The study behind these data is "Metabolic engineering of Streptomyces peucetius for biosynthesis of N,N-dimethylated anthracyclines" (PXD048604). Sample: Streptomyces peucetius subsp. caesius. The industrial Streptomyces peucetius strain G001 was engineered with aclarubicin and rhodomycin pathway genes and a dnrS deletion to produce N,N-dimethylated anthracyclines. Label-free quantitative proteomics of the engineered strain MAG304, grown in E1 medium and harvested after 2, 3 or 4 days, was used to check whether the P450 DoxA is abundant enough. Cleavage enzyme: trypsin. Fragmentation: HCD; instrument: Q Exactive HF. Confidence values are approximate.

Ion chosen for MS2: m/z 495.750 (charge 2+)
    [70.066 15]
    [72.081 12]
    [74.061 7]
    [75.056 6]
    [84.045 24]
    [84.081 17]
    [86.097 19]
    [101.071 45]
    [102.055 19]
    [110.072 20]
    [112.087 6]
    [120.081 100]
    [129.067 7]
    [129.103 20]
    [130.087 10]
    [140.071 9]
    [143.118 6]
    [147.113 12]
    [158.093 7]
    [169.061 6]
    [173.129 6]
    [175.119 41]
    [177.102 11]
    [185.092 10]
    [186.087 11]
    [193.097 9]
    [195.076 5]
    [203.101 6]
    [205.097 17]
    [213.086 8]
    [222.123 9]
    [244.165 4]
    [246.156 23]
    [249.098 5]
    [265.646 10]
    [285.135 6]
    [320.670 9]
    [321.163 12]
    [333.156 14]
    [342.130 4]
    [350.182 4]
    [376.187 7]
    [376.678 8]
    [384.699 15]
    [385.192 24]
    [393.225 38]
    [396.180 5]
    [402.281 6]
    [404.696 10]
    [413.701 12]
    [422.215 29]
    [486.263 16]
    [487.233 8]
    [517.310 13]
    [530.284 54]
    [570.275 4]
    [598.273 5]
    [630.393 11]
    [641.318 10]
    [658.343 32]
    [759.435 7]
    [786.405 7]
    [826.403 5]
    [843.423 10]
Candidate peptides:
* FGQQHFAR [firm, 99%]
Calculated monoisotopic mass: 989.4831 Da
Share of listed intensity explained: 63%
Protein: Lactose phosphotransferase system repressor (OGH68_01955, A0ABY6I247)
Organism: Streptomyces peucetius
Precursor neutral mass: 989.485 Da
Stretches of unproven order: none
Fragment annotation: immonium Q-NH3 (84.045), immonium Q (101.071), immonium H (110.072), immonium R-NH3 (112.087), immonium F (120.081), y_1-NH3 (158.093), y_1 (175.119), a_2 (177.102), internal GQ (186.087), b_2 (205.097), y_2 (246.156), y_4++ (265.646), internal HF (285.135), y_5-NH3++ (321.163), b_3 (333.156), y_6-NH3++ (385.192), y_3 (393.225), y_7-NH3++ (413.701), y_7++ (422.215), p-NH3++ (487.233), y_4 (530.284), a_5 (570.275), b_5 (598.273), y_5-NH3 (641.318), y_5 (658.343), y_6 (786.405), y_7-NH3 (826.403), y_7 (843.423)
Probable co-eluting peptide: ETELDRVK/2 at m/z 495.27, with y_1 (147.113), y_3 (402.281), y_4 (517.310), y_5 (630.393), y_6 (759.435)